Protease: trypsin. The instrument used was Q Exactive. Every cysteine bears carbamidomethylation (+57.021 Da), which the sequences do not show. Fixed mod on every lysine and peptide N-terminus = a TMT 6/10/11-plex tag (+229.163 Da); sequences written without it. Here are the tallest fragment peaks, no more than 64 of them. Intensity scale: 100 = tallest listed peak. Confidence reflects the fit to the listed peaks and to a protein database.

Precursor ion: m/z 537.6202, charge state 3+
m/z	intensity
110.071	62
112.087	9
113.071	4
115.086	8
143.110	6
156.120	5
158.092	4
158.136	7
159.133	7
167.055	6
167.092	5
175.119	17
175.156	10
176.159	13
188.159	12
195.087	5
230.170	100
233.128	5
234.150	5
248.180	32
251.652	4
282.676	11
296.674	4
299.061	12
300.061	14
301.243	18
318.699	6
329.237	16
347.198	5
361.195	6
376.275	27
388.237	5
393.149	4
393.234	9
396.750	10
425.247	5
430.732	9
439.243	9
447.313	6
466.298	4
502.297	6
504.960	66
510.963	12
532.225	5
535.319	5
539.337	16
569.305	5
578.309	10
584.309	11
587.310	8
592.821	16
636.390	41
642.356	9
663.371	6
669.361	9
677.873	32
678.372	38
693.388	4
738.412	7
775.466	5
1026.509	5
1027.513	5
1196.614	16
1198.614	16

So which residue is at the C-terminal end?
Lysine, i.e. K.

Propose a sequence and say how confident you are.
VHS(+79.97)GERPYK [99%]

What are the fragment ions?
y1+ = 376.275; y2+ = 539.337; y3+ = 636.390; y3++ = 318.699; y4++ = 396.750; b1+ = 329.237; b2+ = 466.298; y4-NH3+ = 775.466; y4-NH3++ = 388.237; y8-H3PO4++ = 592.821; b3-H3PO4+ = 535.319; b4-H3PO4++ = 296.674; b5-H3PO4++ = 361.195; b6-H3PO4++ = 439.243; b8-H3PO4++ = 569.305; a1+ = 301.243; prec-H3PO4+++ = 504.960; H immonium = 110.071; R-NH3 immonium = 112.087; tag ion = 230.170

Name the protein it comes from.
Zinc finger protein 768 (ZNF768, Q9H5H4), residues 506 to 514 (other genes whose proteins hold it: 2).

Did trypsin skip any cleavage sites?
No missed sites.